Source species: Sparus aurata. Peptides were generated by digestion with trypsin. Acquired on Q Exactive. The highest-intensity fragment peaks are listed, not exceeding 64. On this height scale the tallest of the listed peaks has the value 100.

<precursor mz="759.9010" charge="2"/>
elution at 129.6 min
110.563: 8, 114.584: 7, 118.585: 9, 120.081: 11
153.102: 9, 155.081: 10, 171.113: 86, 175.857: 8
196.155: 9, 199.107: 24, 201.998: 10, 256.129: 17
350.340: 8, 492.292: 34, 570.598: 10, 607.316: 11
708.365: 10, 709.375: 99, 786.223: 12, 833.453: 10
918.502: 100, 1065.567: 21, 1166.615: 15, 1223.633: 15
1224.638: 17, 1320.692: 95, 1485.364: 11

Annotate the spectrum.
492.292 is y4; 607.316 is y5 +D; 708.365 is y6 +T; 918.502 is y8 +PL; 1065.567 is y9 +F; 1166.615 is y10 +T; 1223.633 is y11 +G; 1320.692 is y12 +P; 709.375 is y13++ +P; 199.107 is b2 +TP; 171.113 is a2; 155.081 is int. PG; 256.129 is int. PGT; 120.081 is F immonium; 1224.638 is y11 isotope

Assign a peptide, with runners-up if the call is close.
TPPGTFPLTDFIGR - 0.99

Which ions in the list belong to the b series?
b2.

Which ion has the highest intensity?
Peak at m/z 918.502, assigned y8: the last 8 residues (PLTDFIGR), charge 1+.

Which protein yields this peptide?
Phytanoyl-CoA dioxygenase domain-containing protein 1 (PHYHD1, A0A671W6S3), residues 215 to 228.